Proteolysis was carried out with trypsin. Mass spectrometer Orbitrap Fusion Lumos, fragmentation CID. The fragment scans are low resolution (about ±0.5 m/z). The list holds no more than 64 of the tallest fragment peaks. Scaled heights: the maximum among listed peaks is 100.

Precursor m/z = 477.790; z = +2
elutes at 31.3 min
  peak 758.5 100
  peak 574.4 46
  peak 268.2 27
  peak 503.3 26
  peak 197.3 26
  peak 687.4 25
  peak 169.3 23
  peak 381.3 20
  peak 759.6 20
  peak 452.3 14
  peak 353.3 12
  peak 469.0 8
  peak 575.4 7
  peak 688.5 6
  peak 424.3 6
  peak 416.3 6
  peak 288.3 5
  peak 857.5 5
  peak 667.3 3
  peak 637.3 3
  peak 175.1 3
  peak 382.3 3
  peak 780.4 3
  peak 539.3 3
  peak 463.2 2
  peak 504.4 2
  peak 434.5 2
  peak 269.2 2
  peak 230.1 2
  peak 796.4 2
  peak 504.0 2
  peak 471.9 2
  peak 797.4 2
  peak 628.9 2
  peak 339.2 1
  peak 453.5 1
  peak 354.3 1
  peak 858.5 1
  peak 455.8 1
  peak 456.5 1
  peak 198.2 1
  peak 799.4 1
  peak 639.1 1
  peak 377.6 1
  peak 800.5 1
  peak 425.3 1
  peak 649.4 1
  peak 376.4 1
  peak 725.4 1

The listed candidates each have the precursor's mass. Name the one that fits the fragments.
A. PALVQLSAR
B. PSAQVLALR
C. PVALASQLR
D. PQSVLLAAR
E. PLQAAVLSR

C - PVALASQLR. Matched b and y fragment ions: 6 for A, 6 for B, 15 for C, 3 for D and 4 for E.

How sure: 99%
Fragment matches:
| m/z | ion |
|---|---|
| 169.3 | a2 |
| 175.1 | y1 |
| 197.3 | b2 |
| 268.2 | b3 |
| 288.3 | y2 |
| 353.3 | a4 |
| 381.3 | b4 |
| 382.3 | b4+i |
| 416.3 | y3 |
| 424.3 | a5 |
| 452.3 | b5 |
| 469.0 | prec-H2O²⁺ |
| 503.3 | y4 |
| 539.3 | b6 |
| 574.4 | y5 |
| 575.4 | y5+i |
| 667.3 | b7 |
| 687.4 | y6 |
| 688.5 | y6+i |
| 758.5 | y7 |
| 759.6 | y7+i |
| 780.4 | b8 |
| 857.5 | y8 |
| 858.5 | y8+i |